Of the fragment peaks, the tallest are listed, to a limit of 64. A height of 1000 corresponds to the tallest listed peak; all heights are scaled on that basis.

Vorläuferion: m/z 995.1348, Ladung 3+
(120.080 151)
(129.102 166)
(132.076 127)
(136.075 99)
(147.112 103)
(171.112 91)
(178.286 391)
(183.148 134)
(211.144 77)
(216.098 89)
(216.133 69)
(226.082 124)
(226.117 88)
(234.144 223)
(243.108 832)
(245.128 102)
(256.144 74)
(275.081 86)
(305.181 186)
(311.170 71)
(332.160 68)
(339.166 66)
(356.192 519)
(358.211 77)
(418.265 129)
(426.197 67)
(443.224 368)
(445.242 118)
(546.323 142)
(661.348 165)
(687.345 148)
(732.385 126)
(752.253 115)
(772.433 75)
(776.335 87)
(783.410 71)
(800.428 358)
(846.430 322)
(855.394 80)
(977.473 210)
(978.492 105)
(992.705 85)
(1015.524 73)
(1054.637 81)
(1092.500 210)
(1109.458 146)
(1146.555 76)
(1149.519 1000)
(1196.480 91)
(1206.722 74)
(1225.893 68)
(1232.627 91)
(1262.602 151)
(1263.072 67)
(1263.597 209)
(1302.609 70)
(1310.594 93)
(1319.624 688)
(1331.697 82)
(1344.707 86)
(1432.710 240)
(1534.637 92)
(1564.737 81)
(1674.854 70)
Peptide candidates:
#1 NQISPFISQMC[Carbamidomethyl]NMLGLGDMNADQLASK: confident
Mods: carbamidomethylation on C11
Chemical formula: C124H203N35O42S4
Cleavages seen: 21 of 26
Taxon: Homo sapiens
Neutral mass: 2982.383 Da
Residues whose order the peaks leave open: N1-Q2, P5-F6, S8-Q9, C11-M13
Marked peaks: 120.080 = imm. F; 129.102 = y1-H2O; 147.112 = y1; 171.112 = internal-LG; 216.098 = internal-SQ; 216.133 = y2-H2O; 226.082 = b2-NH3; 234.144 = y2; 243.108 = b2; 245.128 = internal-PF; 275.081 = internal-C[Carbamidomethyl]N; 305.181 = y3; 332.160 = internal-SPF; 339.166 = b3-NH3; 356.192 = b3; 358.211 = internal-PFI; 418.265 = y4; 426.197 = b4-NH3; 443.224 = b4; 445.242 = internal-ISPF; 546.323 = y5; 661.348 = y6; 687.345 = b6; 732.385 = y7; 772.433 = a7; 800.428 = b7; 846.430 = y8; 977.473 = y9; 1015.524 = b9; 1092.500 = y10; 1146.555 = b10; 1149.519 = y11; 1262.602 = y12; 1263.597 = y12 isotope; 1319.624 = y13; 1432.710 = y14; 1534.637 = b13-NH3

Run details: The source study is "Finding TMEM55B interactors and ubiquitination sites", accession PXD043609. Biological source: Homo sapiens. Adenovirus-expressed TMEM55B-WT-GFP or P66A-GFP in U2OS cells, ±300 µM NaAsO2 for 2 h; GFP-Trap immunoprecipitation, SDS-PAGE gel bands, TCEP/chloroacetamide, chymotrypsin digestion; nanoLC (Ultimate 3000) on Orbitrap Fusion Lumos; Mascot/Proteome Discoverer label-free AUC. Recorded for this sample: strain: U2OS; material: cells; genotype: overexpression of TMEM55B-GFP; extract: GFP immunoprecipitation, gel bands. Mass spectrometer Orbitrap Fusion Lumos, fragmentation HCD.